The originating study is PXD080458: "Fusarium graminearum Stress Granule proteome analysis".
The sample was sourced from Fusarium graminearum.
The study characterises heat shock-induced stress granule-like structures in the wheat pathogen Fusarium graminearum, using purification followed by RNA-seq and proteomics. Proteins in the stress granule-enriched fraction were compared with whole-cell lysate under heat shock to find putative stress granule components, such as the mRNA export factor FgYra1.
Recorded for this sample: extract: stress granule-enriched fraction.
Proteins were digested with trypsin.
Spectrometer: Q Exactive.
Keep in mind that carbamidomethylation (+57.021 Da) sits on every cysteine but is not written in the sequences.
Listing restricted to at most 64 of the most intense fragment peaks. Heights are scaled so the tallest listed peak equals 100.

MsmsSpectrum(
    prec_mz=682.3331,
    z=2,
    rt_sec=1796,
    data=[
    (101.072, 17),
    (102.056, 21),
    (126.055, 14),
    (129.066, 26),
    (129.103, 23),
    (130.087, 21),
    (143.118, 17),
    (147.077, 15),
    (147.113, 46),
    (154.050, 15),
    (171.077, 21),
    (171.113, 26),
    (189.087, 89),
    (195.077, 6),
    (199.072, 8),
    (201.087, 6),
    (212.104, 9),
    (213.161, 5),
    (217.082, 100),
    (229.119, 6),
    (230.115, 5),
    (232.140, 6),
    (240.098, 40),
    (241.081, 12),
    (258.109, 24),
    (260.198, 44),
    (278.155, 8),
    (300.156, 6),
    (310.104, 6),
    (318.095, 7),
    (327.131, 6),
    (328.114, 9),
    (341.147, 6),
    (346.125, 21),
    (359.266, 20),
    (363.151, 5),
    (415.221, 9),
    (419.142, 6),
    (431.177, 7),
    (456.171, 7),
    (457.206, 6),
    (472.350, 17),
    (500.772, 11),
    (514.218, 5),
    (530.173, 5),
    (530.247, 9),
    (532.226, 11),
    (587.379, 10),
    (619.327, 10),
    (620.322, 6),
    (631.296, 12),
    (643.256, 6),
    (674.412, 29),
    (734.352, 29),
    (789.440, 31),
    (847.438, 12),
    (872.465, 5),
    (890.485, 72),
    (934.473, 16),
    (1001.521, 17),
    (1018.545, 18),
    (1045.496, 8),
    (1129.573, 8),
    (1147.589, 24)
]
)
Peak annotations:
y1 147.113
y2 260.198
y3 359.266
y4 472.350
y5 587.379
y6 674.412
y7 789.440
y8 890.485
y9 1018.545
y10 1147.589
b2 217.082
b3 346.125
y1-H2O 129.103
y1-NH3 130.087
y9-NH3 1001.521
y9-H2O^2 500.772
y10-H2O 1129.573
b2-H2O 199.072
b3-H2O 328.114
b4-H2O 456.171
a2 189.087
internal QT-H2O 212.104
internal LV 213.161
internal DL 229.119
internal QT 230.115
internal EQ-H2O 240.098
internal EQ 258.109
internal DSD 318.095
internal SDLV 415.221
internal TDSD 419.142
internal DSDL 431.177
Imm-Q 101.072
Imm-E 102.056
Peptide: SEEQTDSDLVIK 99%
Formula: C56H94N14O25
Precursor error: +0.1 ppm
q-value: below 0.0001
Taxon: Gibberella zeae